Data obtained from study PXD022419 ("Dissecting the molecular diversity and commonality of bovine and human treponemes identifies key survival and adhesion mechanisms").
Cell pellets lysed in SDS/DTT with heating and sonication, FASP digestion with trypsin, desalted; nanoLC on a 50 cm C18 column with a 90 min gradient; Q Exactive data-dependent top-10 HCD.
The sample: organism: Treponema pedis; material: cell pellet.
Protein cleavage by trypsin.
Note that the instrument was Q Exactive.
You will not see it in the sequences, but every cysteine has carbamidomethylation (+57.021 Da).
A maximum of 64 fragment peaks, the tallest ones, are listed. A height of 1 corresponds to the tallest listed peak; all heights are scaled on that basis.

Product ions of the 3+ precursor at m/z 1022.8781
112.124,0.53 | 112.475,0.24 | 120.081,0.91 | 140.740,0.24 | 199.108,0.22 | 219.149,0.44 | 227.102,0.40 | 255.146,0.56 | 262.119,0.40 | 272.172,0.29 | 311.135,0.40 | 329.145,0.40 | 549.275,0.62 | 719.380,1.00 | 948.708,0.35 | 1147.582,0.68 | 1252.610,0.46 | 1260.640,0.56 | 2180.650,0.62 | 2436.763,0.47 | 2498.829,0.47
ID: LGSNPAIGNIDSIPSGSILLDEALGIGGYPR [possible]
Measured neutral mass: 3065.612 Da
Identified fragments:
mz,ion
255.146,y2-17
272.172,y2
329.145,int(PSGS)
549.275,y5
719.380,y7
1147.582,y11
1260.640,y12